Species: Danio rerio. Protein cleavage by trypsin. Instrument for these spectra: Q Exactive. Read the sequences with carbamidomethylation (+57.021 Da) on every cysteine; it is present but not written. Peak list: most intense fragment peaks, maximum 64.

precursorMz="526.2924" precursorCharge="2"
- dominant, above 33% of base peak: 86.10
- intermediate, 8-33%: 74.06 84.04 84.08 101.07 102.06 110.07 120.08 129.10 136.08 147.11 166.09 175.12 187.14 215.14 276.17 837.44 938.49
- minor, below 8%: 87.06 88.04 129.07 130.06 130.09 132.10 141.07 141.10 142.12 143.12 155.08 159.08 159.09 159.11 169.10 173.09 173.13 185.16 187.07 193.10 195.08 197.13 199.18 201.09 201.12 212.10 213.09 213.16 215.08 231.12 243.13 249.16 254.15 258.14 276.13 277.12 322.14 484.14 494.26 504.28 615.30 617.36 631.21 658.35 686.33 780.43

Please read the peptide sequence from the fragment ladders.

The precursor is at m/z 526.2924, its charge is 2+, and its neutral mass is 1050.570 Da.

y series, read from the C-terminus, beginning at water plus a proton (19.018):
y1 175.12: +156.10 = R
y2 276.17: +101.05 = T
y4 504.28: +228.11 = a gap consistent with D + L/I, or E + V, or M + P
y5 617.36: +113.08 = L/I
y6 780.43: +163.07 = Y
y7 837.44: +57.01 = G
y8 938.49: +101.05 = T
Delta mass, final y ion to intact peptide (MH+): 113.09 = L/I

Putting the steps together: LTGYL[228.11 Da]TR. This is not a full sequence. Each L may be isoleucine.

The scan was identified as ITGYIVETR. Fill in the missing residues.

VE weighs 228.111, for the gap of 228.11.
The whole peptide comes to 1050.571 Da, against 1050.570 measured.

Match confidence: 0.99
Peak labels:
74.06 → immonium T
84.04 → immonium E-18
86.10 → immonium L/I
102.06 → immonium E
136.08 → immonium Y
141.07 → internal TG-18
159.08 → internal TG
175.12 → y1
185.16 → internal IV-28
187.14 → a2
197.13 → b2-18
213.16 → internal IV
215.14 → b2
254.15 → b3-18
276.17 → y2
322.14 → internal TGY
504.28 → y4
617.36 → y5
780.43 → y6
837.44 → y7
938.49 → y8